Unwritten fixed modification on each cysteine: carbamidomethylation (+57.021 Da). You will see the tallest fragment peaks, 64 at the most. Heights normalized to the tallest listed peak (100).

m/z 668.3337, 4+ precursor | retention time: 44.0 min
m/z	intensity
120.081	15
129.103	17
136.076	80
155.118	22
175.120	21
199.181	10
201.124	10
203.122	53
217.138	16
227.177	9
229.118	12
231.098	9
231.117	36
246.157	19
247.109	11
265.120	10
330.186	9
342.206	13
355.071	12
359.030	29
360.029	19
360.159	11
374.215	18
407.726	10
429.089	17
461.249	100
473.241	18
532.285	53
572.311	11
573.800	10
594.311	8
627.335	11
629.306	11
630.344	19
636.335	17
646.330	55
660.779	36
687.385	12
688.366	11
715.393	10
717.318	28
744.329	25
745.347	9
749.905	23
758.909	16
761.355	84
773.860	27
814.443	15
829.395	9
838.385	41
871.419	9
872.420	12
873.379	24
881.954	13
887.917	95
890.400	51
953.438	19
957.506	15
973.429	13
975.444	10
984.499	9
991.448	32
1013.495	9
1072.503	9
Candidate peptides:
1. KSDAASKVMVELLGSYTEDNASQAR	high, 99%
Formula: C111H184N32O42S; Protein match: Eukaryotic translation initiation factor 3 subunit M (EIF3M, Q7L2H7); Stretches of unproven order: K1-A5, S6-K7, V8-E11, L13-G14
Fragment ions: 136.076 [immonium Y] | 175.120 [y(1)] | 199.181 [int. LL-CO] | 201.124 [int. VE-CO] | 203.122 [int. VM-CO] | 227.177 [int. LL] | 229.118 [int. VE] | 231.098 [int. TE] | 231.117 [int. VM] | 246.157 [y(2)] | 247.109 [int. YT-H2O] | 265.120 [int. YT] | 330.186 [int. VMV] | 342.206 [int. VEL] | 360.159 [int. MVE] | 374.215 [y(3)] | 461.249 [y(4)] | 473.241 [b(5)] | 532.285 [y(5)] | 573.800 [b(11) 2+] | 594.311 [b(17) 3+] | 629.306 [y(6)-NH3] | 630.344 [b(12) 2+] | 646.330 [y(6)] | 688.366 [b(7)] | 715.393 [b(14) 2+] | 744.329 [y(7)-NH3] | 749.905 [b(15)-H2O 2+] | 758.909 [b(15) 2+] | 761.355 [y(7)] | 873.379 [y(8)-NH3] | 881.954 [b(17)-H2O 2+] | 890.400 [y(8)] | 973.429 [y(9)-H2O] | 991.448 [y(9)]

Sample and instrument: Sample: Homo sapiens. Digest: trypsin. The spectra were recorded with HCD fragmentation.